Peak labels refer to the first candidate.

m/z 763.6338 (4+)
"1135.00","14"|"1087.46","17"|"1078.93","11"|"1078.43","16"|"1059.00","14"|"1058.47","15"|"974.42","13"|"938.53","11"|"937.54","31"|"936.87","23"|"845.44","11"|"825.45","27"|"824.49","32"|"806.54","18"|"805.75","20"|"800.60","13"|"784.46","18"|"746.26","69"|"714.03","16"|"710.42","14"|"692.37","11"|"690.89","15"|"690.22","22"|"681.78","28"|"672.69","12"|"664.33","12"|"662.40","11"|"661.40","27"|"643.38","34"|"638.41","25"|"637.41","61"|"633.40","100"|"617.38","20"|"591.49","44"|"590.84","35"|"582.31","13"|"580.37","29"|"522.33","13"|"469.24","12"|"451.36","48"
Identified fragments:
- y1, 451.36
- y2, 580.37
- y3, 637.41
- y4, 784.46
- y11++, 805.75
- y15++, 1058.47
- b4, 661.40
- b5, 824.49
- b6, 937.54
- b8++, 590.84
- b4-H2O, 643.38
- a4, 633.40
- y3 13C, 638.41
- b4 13C, 662.40
- b6 13C, 938.53
Best candidate: (+304.21)-DVAAYLNEFDGYEEYALFGEK(+304.21) - 99%
Mods: a TMTpro tag on the N-terminus and a TMTpro tag on K21
Monoisotopic mass: 3050.5046 Da
Precursor error: +0.5 ppm
Matched intensity: 51%
Bond coverage: 9 of 20
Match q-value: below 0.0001
Taxon: Streptomyces formicae
Neutral mass: 3050.506 Da

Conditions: Species: Streptomyces formicae. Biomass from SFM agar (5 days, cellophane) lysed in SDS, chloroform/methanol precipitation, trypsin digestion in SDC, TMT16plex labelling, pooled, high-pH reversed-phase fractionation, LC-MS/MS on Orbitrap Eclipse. The sample: material: whole-cell biomass; medium: SFM agar; time: 5 days growth. Peptides were generated by digestion with trypsin. Mass spectrometer Orbitrap Eclipse, fragmentation CID. Fragments were measured at unit resolution, so match them within 0.5 m/z.